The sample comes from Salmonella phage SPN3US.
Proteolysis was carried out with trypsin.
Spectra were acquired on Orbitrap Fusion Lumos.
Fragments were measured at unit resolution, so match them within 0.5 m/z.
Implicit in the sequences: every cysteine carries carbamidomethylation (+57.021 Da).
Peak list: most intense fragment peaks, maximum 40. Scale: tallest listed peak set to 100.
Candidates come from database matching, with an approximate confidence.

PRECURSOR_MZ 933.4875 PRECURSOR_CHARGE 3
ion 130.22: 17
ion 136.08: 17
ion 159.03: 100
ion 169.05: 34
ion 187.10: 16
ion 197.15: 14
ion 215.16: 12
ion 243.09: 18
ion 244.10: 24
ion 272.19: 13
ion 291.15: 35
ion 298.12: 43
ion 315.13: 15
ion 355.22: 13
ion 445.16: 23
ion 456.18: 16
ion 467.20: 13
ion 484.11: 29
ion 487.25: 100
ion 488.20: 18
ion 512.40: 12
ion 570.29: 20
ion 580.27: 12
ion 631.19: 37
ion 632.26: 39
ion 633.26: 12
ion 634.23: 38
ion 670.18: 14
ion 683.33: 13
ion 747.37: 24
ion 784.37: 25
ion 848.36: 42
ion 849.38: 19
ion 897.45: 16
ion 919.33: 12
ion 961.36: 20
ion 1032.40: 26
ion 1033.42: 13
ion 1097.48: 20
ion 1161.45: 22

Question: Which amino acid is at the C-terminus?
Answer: K, that is, lysine.

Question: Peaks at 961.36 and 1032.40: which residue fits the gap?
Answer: Gap of 71.04 observed, consistent with residue mass 71.04 for alanine (A).

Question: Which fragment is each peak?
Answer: y3 at 291.15; y5 at 487.25; y5²⁺ at 244.10; y6 at 634.23; y7 at 747.37; y8 at 848.36; y9 at 961.36; y10 at 1032.40; y11 at 1161.45; b2 at 187.10; b4 at 355.22; b5 at 484.11; b6 at 631.19; b11 at 1097.48; b14²⁺ at 670.18; b18²⁺ at 919.33; b13-H2O²⁺ at 632.26; W immonium at 159.03; y5 M+1 at 488.20; y8 M+1 at 849.38; y10 M+1 at 1033.42

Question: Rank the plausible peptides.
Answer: GEPAEFPVNGVIAGWIEALTLM(+15.99)PVGSK
ID confidence: almost certain

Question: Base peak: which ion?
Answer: m/z 159.03 is assigned as W immonium, that is, the immonium ion of tryptophan.